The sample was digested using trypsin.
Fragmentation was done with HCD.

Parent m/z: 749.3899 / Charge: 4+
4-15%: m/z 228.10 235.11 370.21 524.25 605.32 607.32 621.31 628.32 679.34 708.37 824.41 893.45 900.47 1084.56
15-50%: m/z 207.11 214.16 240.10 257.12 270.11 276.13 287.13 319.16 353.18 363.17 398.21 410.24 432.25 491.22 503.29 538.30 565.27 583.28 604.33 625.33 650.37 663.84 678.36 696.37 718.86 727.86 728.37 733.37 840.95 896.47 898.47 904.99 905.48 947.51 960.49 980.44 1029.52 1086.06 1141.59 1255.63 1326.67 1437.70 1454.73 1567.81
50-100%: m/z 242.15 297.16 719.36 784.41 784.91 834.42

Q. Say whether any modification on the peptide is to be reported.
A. Nope.

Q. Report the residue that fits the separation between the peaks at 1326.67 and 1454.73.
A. A gap of 128.06 fits glutamine (Q), residue mass 128.06.

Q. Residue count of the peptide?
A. It has 28 residues.

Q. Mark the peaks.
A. 319.16 [y3 +DGK] | 432.25 [y4 +L] | 503.29 [y5 +A] | 604.33 [y6 +T] | 733.37 [y7 +E] | 834.42 [y8 +T] | 947.51 [y9 +L] | 1084.56 [y10 +H] | 1141.59 [y11 +G] | 1255.63 [y12 +N] | 628.32 [y12++] | 1326.67 [y13 +A] | 663.84 [y13++] | 1454.73 [y14 +Q] | 727.86 [y14++] | 1567.81 [y15 +I] | 784.41 [y15++] | 840.95 [y16++ +L] | 904.99 [y17++ +Q] | 1086.06 [y20++ +SFQ] | 287.13 [b3 +NAT] | 583.28 [b6 +PAQ] | 696.37 [b7 +L] | 824.41 [b8 +Q] | 1437.70 [y14-NH3] | 718.86 [y14-H2O++] | 719.36 [y14-NH3++] | 896.47 [y17-NH3++] | 960.49 [y18-NH3++] | 270.11 [b3-NH3] | 565.27 [b6-H2O] | 678.36 [b7-H2O] | 679.34 [b7-NH3] | 893.45 [b9-H2O] | 207.11 [int(SF-CO)] | 214.16 [int(QL-CO)] | 235.11 [int(SF)] | 242.15 [int(QL)] | 257.12 [int(QQ)] | 276.13 [int(FQ)] | 297.16 [int(PAQ)] | 363.17 [int(QSF)] | 370.21 [int(QLQ)] | 398.21 [int(TPAQ)] | 410.24 [int(PAQL)] | 538.30 [int(PAQLQ)] | 625.33 [int(PAQLQS)] | 728.37 [y14++ isotope] | 784.91 [y15++ isotope]

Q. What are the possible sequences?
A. NATPAQLQSFQQLIQANGHLTETALDGK (confidence 99%)

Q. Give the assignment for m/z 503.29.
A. m/z 503.29: y5, the last 5 residues (ALDGK), charge 1+.

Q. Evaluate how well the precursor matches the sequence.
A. Computed m/z 749.3874, giving +3.3 ppm error.

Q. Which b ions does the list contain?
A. b3, b6, b7 and b8.

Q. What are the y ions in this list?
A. y3, y4, y5, y6, y7, y8, y9, y10, y11, y12, y13, y14, y15, y16, y17 and y20.